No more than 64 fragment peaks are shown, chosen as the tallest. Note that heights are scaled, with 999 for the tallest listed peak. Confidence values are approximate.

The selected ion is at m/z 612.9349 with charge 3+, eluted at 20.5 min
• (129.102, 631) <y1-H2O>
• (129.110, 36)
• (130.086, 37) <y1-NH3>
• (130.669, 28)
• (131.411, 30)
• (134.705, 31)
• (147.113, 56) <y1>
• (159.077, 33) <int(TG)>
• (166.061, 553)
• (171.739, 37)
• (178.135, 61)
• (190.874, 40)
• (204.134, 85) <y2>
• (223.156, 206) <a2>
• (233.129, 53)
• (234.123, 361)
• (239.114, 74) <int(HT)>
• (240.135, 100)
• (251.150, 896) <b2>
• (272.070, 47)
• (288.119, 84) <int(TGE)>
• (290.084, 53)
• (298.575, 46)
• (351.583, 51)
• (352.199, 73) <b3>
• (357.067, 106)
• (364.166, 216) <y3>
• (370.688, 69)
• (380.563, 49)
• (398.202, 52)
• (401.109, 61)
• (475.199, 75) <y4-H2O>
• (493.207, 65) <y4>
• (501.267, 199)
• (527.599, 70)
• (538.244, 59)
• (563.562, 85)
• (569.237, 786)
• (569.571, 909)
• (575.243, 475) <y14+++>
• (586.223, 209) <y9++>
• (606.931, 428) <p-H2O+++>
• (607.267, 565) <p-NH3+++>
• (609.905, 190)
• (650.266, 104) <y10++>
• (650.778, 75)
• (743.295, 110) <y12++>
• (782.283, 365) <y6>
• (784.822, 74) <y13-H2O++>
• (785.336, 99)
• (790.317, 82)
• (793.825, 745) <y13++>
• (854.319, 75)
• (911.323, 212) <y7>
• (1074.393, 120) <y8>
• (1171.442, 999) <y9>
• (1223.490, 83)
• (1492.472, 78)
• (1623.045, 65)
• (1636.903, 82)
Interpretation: IHTGEKPYEC[Carbamidomethyl]EEC[Carbamidomethyl]GK
How sure: 70%
Close rivals: IHTGEKPYEC[Carbamidomethyl]Q[Deamidated]EC[Carbamidomethyl]GK, 20%
Different peptides fit this precursor.
Measured neutral mass: 1835.783 Da

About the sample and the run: Sample organism: Homo sapiens. Experimental condition: strain: U2OS; treatment: untreated; time: 0 h; extract: His10-SUMO-2 conjugate purification (denaturing). Proteins were proteolysed with trypsin. MS2 fragmentation method: HCD.